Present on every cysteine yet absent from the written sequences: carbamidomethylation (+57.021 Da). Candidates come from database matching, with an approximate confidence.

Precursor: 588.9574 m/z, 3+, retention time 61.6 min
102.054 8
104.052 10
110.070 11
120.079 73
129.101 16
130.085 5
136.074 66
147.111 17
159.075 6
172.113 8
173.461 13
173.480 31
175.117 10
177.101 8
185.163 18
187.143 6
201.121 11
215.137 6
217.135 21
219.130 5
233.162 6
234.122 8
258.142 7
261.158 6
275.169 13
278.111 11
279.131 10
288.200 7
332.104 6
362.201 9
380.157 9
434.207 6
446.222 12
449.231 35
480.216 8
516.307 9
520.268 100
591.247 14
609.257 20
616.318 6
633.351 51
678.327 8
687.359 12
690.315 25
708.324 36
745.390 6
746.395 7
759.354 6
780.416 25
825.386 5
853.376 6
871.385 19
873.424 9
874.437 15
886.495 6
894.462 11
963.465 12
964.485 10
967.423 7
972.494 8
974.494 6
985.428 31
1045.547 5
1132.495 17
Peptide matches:
1) EVNHEVYNFLASSGAK: 99%
PTMs: none; Chemical formula: C78H117N21O26; Precursor error: +1.4 ppm; Explained intensity: 68%; Backbone bonds with an ion: 11 of 15; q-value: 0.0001; Observed mass: 1763.850 Da; Residues the ladder does not order: E1-H4, G14-A15
Ions assigned: 102.054 a1 | 110.070 imm. H | 120.079 imm. F | 129.101 y1-H2O | 130.085 y1-NH3 | 136.074 imm. Y | 147.111 y1 | 159.075 int AS | 201.121 a2 | 233.162 int FL-CO | 258.142 y3-NH3 | 261.158 int FL | 275.169 y3 | 278.111 int YN | 362.201 y4 | 449.231 y5 | 480.216 b4 | 520.268 y6 | 591.247 b5-H2O | 609.257 b5 | 616.318 y7-NH3 | 633.351 y7 | 690.315 b6-H2O | 708.324 b6 | 780.416 y8 | 853.376 b7-H2O | 871.385 b7 | 894.462 y9 | 967.423 b8-H2O | 985.428 b8 | 1132.495 b9

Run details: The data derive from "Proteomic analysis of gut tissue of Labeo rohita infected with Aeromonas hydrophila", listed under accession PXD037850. Material from Labeo rohita was analysed. Proteins were proteolysed with trypsin. These are HCD spectra acquired on Orbitrap Fusion.